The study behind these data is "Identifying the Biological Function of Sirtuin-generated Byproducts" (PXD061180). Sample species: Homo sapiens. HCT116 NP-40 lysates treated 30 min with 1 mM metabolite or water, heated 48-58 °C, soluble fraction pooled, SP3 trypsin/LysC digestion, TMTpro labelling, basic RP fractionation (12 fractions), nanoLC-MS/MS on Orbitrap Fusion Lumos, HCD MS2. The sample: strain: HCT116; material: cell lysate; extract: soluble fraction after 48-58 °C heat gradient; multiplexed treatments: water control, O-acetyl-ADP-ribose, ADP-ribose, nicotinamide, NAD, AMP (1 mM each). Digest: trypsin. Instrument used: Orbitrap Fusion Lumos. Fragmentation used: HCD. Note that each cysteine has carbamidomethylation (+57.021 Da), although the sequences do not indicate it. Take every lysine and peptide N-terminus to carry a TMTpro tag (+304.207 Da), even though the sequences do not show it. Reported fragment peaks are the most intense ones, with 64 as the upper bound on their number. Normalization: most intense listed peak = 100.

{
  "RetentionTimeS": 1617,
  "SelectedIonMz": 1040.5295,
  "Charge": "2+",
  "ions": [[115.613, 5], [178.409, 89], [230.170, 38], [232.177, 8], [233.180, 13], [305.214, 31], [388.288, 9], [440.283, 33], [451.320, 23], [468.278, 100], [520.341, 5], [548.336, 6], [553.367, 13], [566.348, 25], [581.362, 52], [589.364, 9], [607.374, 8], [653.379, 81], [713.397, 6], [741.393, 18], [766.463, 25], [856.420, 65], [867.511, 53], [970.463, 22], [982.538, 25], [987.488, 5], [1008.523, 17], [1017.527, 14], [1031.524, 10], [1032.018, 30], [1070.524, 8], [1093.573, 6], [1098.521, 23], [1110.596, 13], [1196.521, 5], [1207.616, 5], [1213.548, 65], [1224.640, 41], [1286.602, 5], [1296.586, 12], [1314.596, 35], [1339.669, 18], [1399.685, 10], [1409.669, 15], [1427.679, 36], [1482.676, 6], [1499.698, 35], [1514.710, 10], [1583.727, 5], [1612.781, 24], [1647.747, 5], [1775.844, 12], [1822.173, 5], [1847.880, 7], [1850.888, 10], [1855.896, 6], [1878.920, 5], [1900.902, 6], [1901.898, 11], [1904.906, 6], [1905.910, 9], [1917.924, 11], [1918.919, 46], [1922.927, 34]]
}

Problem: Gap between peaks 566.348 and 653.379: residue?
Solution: The two peaks differ by 87.031; this matches serine (S), residue mass 87.032.

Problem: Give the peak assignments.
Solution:
  451.32 y_1+
  566.35 y_2+
  653.38 y_3+
  766.46 y_4+
  867.51 y_5+
  982.54 y_6+
  1110.60 y_7+
  1224.64 y_8+
  1339.67 y_9+
  1499.70 y_10+
  1612.78 y_11+
  468.28 b_1+
  581.36 b_2+
  741.39 b_3+
  856.42 b_4+
  970.46 b_5+
  1098.52 b_6+
  1213.55 b_7+
  1314.60 b_8+
  1427.68 b_9+
  1514.71 b_10+
  548.34 y_2-H2O+
  1093.57 y_7-NH3+
  1207.62 y_8-NH3+
  1482.68 y_10-NH3+
  1196.52 b_7-NH3+
  1296.59 b_8-H2O+
  1409.67 b_9-H2O+
  440.28 a_1+
  553.37 a_2+
  713.40 a_3+
  1070.52 a_6+
  1286.60 a_8+
  1399.69 a_9+
  1031.52 p-H2O++
  1032.02 p-NH3++
  305.21 cleaved tag

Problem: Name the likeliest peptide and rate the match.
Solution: YICDNQDTISS[Formyl]K
ID confidence: 0.90
Runners-up: none

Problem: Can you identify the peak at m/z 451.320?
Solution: The identity of the m/z 451.320 peak is y_1+: the last residue (K), charge 1+.